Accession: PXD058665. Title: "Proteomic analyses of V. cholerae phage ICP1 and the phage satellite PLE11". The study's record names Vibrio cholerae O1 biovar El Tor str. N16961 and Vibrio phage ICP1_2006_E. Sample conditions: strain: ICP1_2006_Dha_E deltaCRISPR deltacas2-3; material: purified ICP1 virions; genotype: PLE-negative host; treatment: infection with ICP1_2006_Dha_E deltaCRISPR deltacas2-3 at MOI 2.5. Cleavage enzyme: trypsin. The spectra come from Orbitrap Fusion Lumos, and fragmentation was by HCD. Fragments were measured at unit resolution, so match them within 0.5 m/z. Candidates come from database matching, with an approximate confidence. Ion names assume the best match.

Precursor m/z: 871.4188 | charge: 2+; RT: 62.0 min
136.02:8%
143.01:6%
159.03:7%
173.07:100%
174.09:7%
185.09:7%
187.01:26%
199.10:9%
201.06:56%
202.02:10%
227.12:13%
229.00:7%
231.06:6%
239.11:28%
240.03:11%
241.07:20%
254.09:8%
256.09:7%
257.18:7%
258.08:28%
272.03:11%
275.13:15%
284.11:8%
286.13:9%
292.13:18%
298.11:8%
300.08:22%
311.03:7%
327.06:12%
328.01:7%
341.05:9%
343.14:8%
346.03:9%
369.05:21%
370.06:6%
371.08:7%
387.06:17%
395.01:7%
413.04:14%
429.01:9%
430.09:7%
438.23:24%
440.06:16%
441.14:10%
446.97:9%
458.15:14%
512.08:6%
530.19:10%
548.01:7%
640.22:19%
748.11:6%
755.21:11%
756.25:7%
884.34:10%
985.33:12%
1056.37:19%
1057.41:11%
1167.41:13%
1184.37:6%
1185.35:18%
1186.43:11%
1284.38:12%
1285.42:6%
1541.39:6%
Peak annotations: 136.02 -> immonium Y; 173.07 -> a2; 201.06 -> b2; 254.09 -> b3-H2O; 257.18 -> y2-H2O; 258.08 -> y2-NH3; 272.03 -> b3; 275.13 -> y2; 369.05 -> b4-H2O; 387.06 -> b4; 438.23 -> y3; 440.06 -> b5-H2O; 458.15 -> b5; 640.22 -> y5; 755.21 -> y6; 756.25 -> y6 isotope; 884.34 -> y7; 985.33 -> y8; 1056.37 -> y9; 1057.41 -> y9 isotope; 1167.41 -> y10-H2O; 1185.35 -> y10; 1186.43 -> y10 isotope; 1284.38 -> y11; 1285.42 -> y11 isotope
Possible sequences:
1. SLADAVEATEN(deam)SDYKK - 98%
Modified residues: deamidation on N11
Formula: C73H116N18O31
Calculated mass: 1740.8054 Da
Mass error: +10.1 ppm
Share of listed intensity explained: 55%
Bond coverage: 12 of 15
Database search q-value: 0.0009
From protein: Conserved structural protein (ORF84, F1D1A6)
Protein positions: 215-230
Precursor neutral mass: 1740.823 Da
Order taken from the database: S1-L2, S12-D13